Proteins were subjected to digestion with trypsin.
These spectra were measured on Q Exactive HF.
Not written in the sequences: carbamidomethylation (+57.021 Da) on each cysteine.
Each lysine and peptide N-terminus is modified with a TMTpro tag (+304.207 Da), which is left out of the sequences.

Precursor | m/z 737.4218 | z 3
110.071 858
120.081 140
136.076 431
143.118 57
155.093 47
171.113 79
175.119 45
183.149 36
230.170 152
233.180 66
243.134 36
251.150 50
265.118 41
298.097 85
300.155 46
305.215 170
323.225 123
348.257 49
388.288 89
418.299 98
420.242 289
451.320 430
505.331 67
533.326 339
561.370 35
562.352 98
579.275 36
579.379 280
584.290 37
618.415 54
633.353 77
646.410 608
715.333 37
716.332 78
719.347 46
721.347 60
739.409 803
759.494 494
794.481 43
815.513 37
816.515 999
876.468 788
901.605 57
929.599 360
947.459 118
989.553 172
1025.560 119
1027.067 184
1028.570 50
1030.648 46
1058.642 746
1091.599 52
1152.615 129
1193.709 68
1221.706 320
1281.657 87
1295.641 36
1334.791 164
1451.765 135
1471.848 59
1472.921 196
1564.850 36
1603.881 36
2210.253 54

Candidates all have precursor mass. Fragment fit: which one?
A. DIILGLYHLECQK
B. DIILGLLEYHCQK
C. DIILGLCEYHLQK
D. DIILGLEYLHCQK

Answer: D
Series b and y, matched ions: 13 for A, 15 for B, 11 for C and 19 for D.

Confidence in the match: very high, 99%
Fragment matches:
110.071 → imm(H)
136.076 → imm(Y)
143.118 → LG-CO internal
171.113 → LG internal
243.134 → LE internal
251.150 → LH internal
298.097 → HC internal
300.155 → GLE internal
305.215 → intact tag
420.242 → b1+
451.320 → y1+
505.331 → a2+
533.326 → b2+
561.370 → y2-H2O+
562.352 → y2-NH3+
579.379 → y2+
618.415 → a3+
646.410 → b3+
739.409 → y3+
759.494 → b4+
816.515 → b5+
876.468 → y4+
901.605 → a6+
929.599 → b6+
989.553 → y5+
1030.648 → a7+
1058.642 → b7+
1152.615 → y6+
1193.709 → a8+
1221.706 → b8+
1281.657 → y7+
1334.791 → b9+
1451.765 → y9+
1471.848 → b10+
1564.850 → y10+
2210.253 → precursor+